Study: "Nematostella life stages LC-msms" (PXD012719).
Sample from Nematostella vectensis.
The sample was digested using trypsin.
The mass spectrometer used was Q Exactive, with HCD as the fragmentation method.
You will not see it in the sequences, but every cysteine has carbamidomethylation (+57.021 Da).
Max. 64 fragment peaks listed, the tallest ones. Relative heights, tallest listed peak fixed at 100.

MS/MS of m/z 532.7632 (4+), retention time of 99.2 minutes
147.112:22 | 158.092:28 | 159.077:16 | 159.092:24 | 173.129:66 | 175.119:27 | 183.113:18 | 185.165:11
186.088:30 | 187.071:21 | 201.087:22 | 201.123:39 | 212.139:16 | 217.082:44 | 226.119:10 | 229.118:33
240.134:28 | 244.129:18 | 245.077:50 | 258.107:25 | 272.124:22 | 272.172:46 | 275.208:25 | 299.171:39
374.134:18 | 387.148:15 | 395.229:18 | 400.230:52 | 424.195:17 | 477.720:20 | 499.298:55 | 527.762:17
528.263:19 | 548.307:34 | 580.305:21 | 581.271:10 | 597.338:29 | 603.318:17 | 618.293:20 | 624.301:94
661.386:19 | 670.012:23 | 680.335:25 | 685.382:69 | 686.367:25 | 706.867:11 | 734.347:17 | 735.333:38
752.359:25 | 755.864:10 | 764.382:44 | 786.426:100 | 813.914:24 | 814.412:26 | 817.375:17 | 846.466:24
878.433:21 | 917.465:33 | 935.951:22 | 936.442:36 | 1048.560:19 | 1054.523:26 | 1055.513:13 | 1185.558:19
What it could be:
- GSIDEVDKVMHMTWVQPR 99%
Calculated monoisotopic mass: 2127.0241 Da
Precursor error: -0.2 ppm
Share of listed intensity explained: 59%
Source protein: 26S proteasome non-ATPase regulatory subunit 13 (NEMVEDRAFT_v1g79078, A7RF73)
Taxon: Nematostella vectensis
Interpreted peaks: 158.09: y1-NH3+, 159.09: imm(W), 173.13: internal SI-CO, 175.12: y1+, 183.11: internal SI-H2O, 201.12: internal SI, 217.08: internal DE-CO, 226.12: internal QP, 229.12: internal ID, 240.13: b3-H2O+, 244.13: internal DK, 245.08: internal DE, 272.17: y2+, 400.23: y3+, 499.30: y4+, 527.76: y8++, 528.26: prec-H2O++++, 624.30: y15+++, 685.38: y5+, 706.87: y11++, 755.86: y12-NH3++, 764.38: y12++, 786.43: y6+, 813.91: y13++, 814.41: y13++ isotope, 878.43: y14++, 917.47: y7+, 935.95: y15++, 1054.52: y8+, 1185.56: y9+